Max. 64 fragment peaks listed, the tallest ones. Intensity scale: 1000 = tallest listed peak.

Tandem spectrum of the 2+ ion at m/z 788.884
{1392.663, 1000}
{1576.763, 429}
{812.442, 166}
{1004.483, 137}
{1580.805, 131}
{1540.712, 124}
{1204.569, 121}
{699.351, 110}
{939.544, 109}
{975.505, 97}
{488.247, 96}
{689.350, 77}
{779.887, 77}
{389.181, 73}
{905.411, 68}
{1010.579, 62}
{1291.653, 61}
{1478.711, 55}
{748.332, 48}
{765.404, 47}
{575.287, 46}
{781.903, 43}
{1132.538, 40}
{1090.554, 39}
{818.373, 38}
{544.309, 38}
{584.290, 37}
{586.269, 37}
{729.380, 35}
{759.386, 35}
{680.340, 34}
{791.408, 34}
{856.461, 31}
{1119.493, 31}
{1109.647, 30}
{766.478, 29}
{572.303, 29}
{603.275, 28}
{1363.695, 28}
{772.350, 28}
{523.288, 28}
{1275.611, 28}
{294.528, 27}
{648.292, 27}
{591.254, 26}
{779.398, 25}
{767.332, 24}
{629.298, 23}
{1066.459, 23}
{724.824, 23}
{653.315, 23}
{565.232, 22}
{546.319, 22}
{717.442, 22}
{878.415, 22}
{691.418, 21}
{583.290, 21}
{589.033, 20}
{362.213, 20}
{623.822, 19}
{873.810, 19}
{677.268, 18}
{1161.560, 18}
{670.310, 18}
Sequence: VTTADNYILTM[+15.9949]YR, probability 0.98
Chemical formula: C69H109N17O23S; Explained intensity: 18%; Precursor neutral mass: 1575.753 Da; Order taken from the database: V1-T3, D5-N6, T10-R13
Peaks accounted for:
- y7++, 488.247
- y4+, 586.269
- y10-H2O++, 629.298
- y5+, 699.351
- precursor-H2O++, 779.887
- y6+, 812.442
- b8+, 878.415
- y7+, 975.505
- y9+, 1204.569
- y10+, 1275.611

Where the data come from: Sampled organism(s): Phytophthora nicotianae. The study asks which membrane proteins of Phytophthora parasitica zoospores could mediate environmental sensing, and whether they are polarized between flagella and cell body. Flagella and cell bodies were separated by vortexing, enriched for membrane proteins, gel-fractionated into bands and analysed by label-free LC-MS/MS in four biological replicates per fraction. Enzymatic digestion was performed using trypsin. Instrument | timsTOF Pro.